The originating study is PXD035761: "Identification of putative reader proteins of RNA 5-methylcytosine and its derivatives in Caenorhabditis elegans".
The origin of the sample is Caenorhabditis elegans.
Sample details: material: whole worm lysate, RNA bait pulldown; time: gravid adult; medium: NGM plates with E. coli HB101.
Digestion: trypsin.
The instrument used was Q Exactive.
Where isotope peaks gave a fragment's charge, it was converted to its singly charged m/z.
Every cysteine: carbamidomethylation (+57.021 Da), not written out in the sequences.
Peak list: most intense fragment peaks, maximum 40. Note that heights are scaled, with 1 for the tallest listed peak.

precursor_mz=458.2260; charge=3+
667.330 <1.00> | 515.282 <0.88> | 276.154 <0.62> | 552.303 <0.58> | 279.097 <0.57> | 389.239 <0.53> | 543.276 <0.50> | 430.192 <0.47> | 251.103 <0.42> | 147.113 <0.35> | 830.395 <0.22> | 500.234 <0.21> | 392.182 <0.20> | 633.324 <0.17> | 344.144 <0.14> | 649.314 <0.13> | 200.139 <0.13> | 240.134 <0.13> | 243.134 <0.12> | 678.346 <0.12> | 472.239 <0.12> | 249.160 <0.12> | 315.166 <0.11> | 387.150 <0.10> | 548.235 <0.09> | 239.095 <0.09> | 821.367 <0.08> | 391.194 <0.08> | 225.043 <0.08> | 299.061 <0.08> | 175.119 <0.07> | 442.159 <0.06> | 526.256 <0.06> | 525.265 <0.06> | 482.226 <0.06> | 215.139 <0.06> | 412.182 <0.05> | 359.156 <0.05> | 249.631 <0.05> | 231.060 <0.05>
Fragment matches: y_1 +K = 147.113, y_2 +E = 276.154, y_3 +L = 389.239, y_4 +Y = 552.303, y_5 +D = 667.330, y_6 +Y = 830.395, y_7^2+ +L = 472.239, b_2 +AK = 200.139, b_3 +D = 315.166, b_4 +D = 430.192, b_5 +L = 543.276, b_7 +YD = 821.367, y_5-H2O = 649.314, b_4-H2O = 412.182, b_5-H2O = 525.265, b_5-NH3 = 526.256, a_5 = 515.282, int. LE-CO = 215.139, int. DD = 231.060, int. LE = 243.134, int. YD-CO = 251.103, int. YD = 279.097, int. DDL = 344.144, int. KDD = 359.156, int. DLY = 392.182, int. YDY = 442.159
ID: AKDDLYDYLEK
Chance of being right: 99%
Formula: C62H93N13O22
Calculated mass: 1371.6558 Da
Precursor error: +0.3 ppm
Protein: Nuclear anchorage protein 1 (anc-1, Q9N4M4)
Organism: Caenorhabditis elegans
Order not fixed by the main ion series: A1-K2